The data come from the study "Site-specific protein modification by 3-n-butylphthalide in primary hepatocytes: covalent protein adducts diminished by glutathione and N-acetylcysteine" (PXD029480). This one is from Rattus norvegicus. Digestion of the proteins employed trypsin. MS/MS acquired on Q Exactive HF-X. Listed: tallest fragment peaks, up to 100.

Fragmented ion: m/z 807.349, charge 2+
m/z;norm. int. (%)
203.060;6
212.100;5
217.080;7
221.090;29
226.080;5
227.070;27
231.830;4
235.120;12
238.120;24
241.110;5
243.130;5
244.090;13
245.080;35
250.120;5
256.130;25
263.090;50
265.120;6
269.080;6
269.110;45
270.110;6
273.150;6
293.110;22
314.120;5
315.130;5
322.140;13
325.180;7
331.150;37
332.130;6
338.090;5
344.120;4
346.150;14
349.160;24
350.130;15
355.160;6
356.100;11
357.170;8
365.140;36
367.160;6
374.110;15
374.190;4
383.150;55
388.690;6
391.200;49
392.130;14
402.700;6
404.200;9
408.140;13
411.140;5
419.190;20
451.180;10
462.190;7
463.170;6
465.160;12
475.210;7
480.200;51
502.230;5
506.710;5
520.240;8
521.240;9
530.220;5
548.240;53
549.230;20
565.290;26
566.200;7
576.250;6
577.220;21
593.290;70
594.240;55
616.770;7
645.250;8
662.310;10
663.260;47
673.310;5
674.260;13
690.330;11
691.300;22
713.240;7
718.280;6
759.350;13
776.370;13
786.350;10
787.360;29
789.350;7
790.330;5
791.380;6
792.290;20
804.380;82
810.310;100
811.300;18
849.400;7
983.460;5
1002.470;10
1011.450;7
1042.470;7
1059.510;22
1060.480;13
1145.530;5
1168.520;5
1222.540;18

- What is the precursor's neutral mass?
  Neutral mass: 1612.683 Da; formula: (m/z − 1.00728) × 2.

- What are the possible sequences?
  NPHMNPLPTGYEDE
Confidence in the match: 99%

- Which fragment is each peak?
  212.10 = b2, 238.12 = int(PTG-H2O), 245.08 = y2-H2O, 256.13 = int(PTG), 263.09 = y2, 322.14 = int(TGY), 331.15 = b3-H2O, 332.13 = b3-NH3, 349.16 = b3, 383.15 = int(HMN), 392.13 = y3, 402.70 = b7^2, 408.14 = int(YED), 419.19 = int(PTGY), 451.18 = int(TGYE), 462.19 = b4-H2O, 463.17 = b4-NH3, 465.16 = int(GYED), 480.20 = b4, 521.24 = b10-H2O^2, 577.22 = b5-NH3, 594.24 = b5, 663.26 = int(PTGYED), 674.26 = b6-NH3, 691.30 = b6, 787.36 = b7-NH3, 792.29 = y7-H2O, 804.38 = b7, 810.31 = y7, 1002.47 = b9, 1042.47 = b10-NH3, 1059.51 = b10